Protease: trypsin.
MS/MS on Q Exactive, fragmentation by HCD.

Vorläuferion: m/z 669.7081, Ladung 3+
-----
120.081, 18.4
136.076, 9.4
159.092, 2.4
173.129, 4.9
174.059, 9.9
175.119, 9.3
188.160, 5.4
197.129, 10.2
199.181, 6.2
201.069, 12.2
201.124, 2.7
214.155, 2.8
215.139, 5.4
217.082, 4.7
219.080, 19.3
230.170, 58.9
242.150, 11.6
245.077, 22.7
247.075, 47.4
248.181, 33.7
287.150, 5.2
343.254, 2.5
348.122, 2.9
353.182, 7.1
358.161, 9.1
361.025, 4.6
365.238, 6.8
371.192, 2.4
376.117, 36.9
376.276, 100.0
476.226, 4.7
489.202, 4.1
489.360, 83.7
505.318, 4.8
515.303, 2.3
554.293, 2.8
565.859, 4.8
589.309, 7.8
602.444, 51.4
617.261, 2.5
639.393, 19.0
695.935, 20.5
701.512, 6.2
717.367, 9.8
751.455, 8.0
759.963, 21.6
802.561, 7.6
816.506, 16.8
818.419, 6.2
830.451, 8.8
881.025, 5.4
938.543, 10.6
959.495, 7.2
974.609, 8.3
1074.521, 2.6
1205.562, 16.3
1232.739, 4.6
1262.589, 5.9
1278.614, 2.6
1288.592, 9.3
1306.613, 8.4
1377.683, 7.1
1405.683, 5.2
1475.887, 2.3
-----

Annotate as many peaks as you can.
{"y1 +K(tmt)": 376.28, "y2 +L": 489.36, "y3 +L": 602.44, "y4 +V": 701.51, "y5 +T": 802.56, "y7 +GD": 974.61, "y8²⁺ +R": 565.86, "y9²⁺ +F": 639.39, "y10²⁺ +L": 695.94, "y11²⁺ +Q": 759.96, "y12²⁺ +L": 816.51, "y13²⁺ +E": 881.03, "y14²⁺ +D": 938.54, "b2 +MD": 247.08, "b3 +E": 376.12, "b4 +L": 489.20, "b5 +Q": 617.26, "b10": 1205.56, "b11 +T": 1306.61, "b12 +V": 1405.68, "y11-NH3²⁺": 751.46, "b11-H2O": 1288.59, "a2": 219.08, "a3": 348.12, "a11": 1278.61, "a12": 1377.68, "int. TV-CO": 173.13, "int. TV": 201.12, "int. LQ-CO": 214.16, "int. DT": 217.08, "int. LQ": 242.15, "int. DE": 245.08, "int. ELQ-H2O": 353.18, "int. DEL": 358.16, "int. ELQ": 371.19, "int. FRGD": 476.23, "Imm-F": 120.08, "whole tag": 230.17}

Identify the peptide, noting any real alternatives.
1. MDELQLFRGDTVLLK(tmt) (99%)

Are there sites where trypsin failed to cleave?
1, on the C-terminal side of R8.